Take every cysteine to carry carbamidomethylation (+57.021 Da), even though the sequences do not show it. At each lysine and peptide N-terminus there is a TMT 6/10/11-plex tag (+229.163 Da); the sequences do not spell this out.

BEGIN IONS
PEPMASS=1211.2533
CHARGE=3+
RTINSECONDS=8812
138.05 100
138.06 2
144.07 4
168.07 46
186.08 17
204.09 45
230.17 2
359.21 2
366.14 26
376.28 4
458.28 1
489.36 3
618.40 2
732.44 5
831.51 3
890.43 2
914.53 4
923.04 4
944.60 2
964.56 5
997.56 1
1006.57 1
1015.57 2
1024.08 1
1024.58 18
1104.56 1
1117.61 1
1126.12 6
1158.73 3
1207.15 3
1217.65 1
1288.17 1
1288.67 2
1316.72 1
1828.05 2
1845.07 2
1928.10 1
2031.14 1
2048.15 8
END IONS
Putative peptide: EVNDTLLVNELK carrying about 1785 Da of N-glycan of unsettled composition, taking the precursor as the M+2 isotope peak (0.90)
Neutral mass: 3630.738 Da
Fragment assignments: {"HexNAc fragment": 138.05, "HexNAc fragment": 144.07, "HexNAc-2H2O": 168.07, "HexNAc-H2O": 186.08, "HexNAc": 204.09, "whole tag": 230.17, "b1+": 359.21, "HexHexNAc": 366.14, "y1+": 376.28, "b2+": 458.28, "y2+": 489.36, "y3+": 618.40, "y4+": 732.44, "y5+": 831.51, "Y0++": 923.04, "y6+": 944.60, "Y1++": 1024.58, "Y2++": 1126.12, "y8+": 1158.73, "Y3++": 1207.15, "Y4++": 1288.17, "Y4++ M+1": 1288.67, "Y0+": 1845.07, "Y1+": 2048.15}

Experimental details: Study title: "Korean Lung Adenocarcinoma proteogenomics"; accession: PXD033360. The sample was taken from Homo sapiens. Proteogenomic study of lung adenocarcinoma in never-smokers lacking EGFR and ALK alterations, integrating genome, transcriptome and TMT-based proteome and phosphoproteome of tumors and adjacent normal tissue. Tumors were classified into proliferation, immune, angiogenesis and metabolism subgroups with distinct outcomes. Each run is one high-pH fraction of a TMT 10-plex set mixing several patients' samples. Experimental condition: material: lung tissue; clinical group: never-smoker lung adenocarcinoma without EGFR or ALK alteration; extract: tryptic peptides, high-pH reversed-phase fraction, global proteome; fraction: 3. Peptides were generated by digestion with trypsin. The instrument in this experiment was Q Exactive; ions were fragmented by HCD.